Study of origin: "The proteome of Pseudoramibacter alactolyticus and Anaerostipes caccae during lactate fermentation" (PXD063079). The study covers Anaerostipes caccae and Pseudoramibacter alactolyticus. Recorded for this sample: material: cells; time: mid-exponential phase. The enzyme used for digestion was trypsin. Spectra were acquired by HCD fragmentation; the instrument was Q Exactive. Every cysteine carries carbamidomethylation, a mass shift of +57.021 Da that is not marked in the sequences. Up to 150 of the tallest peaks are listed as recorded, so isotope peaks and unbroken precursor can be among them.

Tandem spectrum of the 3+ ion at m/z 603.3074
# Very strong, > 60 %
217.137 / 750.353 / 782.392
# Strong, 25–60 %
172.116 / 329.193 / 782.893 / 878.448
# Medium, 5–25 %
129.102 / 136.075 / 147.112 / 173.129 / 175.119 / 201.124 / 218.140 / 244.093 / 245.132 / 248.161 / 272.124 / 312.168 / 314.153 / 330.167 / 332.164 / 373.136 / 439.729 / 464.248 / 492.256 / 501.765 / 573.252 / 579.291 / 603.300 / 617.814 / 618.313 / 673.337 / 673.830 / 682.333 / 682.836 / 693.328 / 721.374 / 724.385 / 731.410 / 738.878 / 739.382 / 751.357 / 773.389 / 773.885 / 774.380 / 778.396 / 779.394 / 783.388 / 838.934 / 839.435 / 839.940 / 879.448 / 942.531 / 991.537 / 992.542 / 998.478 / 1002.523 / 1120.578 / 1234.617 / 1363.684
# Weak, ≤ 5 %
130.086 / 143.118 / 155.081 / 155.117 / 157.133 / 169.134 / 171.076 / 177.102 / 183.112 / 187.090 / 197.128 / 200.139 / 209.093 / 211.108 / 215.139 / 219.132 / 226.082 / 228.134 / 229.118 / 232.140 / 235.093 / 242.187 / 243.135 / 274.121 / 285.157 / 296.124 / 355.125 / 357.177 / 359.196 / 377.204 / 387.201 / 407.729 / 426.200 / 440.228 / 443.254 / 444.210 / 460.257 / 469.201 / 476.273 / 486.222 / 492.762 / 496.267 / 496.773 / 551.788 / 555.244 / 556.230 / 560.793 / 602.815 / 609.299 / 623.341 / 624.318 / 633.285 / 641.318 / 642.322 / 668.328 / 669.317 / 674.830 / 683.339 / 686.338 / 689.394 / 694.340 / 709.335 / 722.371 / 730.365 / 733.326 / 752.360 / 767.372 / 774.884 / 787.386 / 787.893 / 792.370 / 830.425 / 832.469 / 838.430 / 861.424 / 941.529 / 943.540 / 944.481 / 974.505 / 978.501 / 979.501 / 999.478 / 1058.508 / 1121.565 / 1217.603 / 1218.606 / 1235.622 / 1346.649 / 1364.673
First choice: MLSLENELKGNSYPGR
Reliability: 0.99
Molecular formula: C77H126N22O26S | Calculated monoisotopic mass: 1806.8934 Da | Mass error: +3.8 ppm | Explained intensity: 70% | Bond coverage: 15 of 15 | Protein: IMP cyclohydrolase-like protein (ANACAC_02684, B0MGH1) | Precursor neutral mass: 1806.900 Da | Residues the ladder does not order: none
Assigned peaks: 217.137 a(2), 750.353 y(7), 782.392 y(14)++, 782.893 y(14)++ isotope, 878.448 y(8), 329.193 y(3), 682.333 y(12)++, 751.357 y(7) isotope, 991.537 y(9), 245.132 b(2), 173.129 int. LS-CO, 838.934 y(15)++, 201.124 int. LS, 879.448 y(8) isotope, 617.814 y(11)++, 738.878 y(13)++, 682.836 y(12)++ isotope, 244.093 int. EN, 1234.617 y(11), 839.435 y(15)++ isotope, 783.388 y(14)++ 2nd isotope, 579.291 y(5), 773.885 y(14)-NH3++, 739.382 y(13)++ isotope, 992.542 y(9) isotope, 1120.578 y(10), 774.380 y(14)-NH3++ isotope, 618.313 y(11)++ isotope, 332.164 b(3), 439.729 y(8)++, 693.328 y(6), 312.168 y(3)-NH3, 492.256 y(4), 218.140 a(2) isotope, 175.119 y(1), 314.153 b(3)-H2O, 839.940 y(15)++ 2nd isotope, 373.136 int. ENE, 773.389 y(14)-H2O++, 330.167 int. SLE, 136.075 imm Y, 830.425 y(15)-NH3++, 609.299 y(11)-NH3++, 226.082 int. EN-H2O, 496.267 y(9)++, 357.177 int. LEN, 861.424 y(8)-NH3, 355.125 int. ENE-H2O, 1235.622 y(11) isotope, 733.326 y(7)-NH3, 243.135 int. LE, 183.112 int. LS-H2O, 486.222 int. LENE, 496.773 y(9)++ isotope, 215.139 int. LE-CO, 774.884 y(14)-NH3++ 2nd isotope, 551.788 y(10)-H2O++, 444.210 int. SLEN, 560.793 y(10)++, 387.201 int. KGNS, 242.187 int. LK, 974.505 y(9)-NH3, 730.365 y(13)-NH3++, 232.140 y(2), 155.081 int. PG, 683.339 y(12)++ 2nd isotope, 752.360 y(7) 2nd isotope, 440.228 y(8)++ isotope